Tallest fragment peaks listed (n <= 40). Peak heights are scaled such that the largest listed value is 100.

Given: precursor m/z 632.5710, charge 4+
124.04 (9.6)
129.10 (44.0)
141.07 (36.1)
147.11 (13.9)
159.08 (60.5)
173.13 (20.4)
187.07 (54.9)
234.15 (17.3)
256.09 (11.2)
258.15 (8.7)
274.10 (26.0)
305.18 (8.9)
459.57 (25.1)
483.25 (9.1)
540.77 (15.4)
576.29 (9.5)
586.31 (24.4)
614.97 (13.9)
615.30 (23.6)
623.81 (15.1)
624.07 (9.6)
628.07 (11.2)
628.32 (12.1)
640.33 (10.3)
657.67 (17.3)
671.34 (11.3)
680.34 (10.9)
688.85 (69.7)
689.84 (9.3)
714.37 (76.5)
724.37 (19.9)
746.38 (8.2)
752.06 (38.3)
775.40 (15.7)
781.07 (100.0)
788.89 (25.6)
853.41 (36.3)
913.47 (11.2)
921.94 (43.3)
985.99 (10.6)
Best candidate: GESLGIKHEEAPGHRPTTNPNASK
Estimated confidence: 99%
Mods: none
Molecular formula: C106H171N35O37
Mass error: -1.0 ppm
Bonds covered: 14 of 23
Measured neutral mass: 2526.255 Da
Residues the ladder does not order: G1-E2, G5-I6, G13-N19, P20-N21
Peak assignments: 147.11 y1 +K | 234.15 y2 +S | 305.18 y3 +A | 640.33 y12 2+ | 688.85 y13 2+ +P | 459.57 y13 3+ | 724.37 y14 2+ +A | 483.25 y14 3+ | 788.89 y15 2+ +E | 853.41 y16 2+ +E | 921.94 y17 2+ +H | 614.97 y17 3+ | 985.99 y18 2+ +K | 657.67 y18 3+ | 714.37 y20 3+ +GI | 752.06 y21 3+ +L | 781.07 y22 3+ +S | 187.07 b2 +GE | 274.10 b3 +S | 540.77 b10 2+ | 576.29 b11 2+ +A | 671.34 b19 3+ | 129.10 y1-H2O | 680.34 y13-NH3 2+ | 256.09 b3-H2O | 159.08 a2 | 628.07 precursor-H2O 4+ | 628.32 precursor-NH3 4+ | 258.15 int. SLG

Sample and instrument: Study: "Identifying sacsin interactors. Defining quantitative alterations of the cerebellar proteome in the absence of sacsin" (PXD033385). The study's record names Homo sapiens and Mus musculus. Recorded for this sample: strain: C57BL/6; material: cerebellum; genotype: wild type; extract: whole tissue lysate (8 M urea); method: Orbitrap Exploris 480. enzyme=trypsin. These are HCD spectra.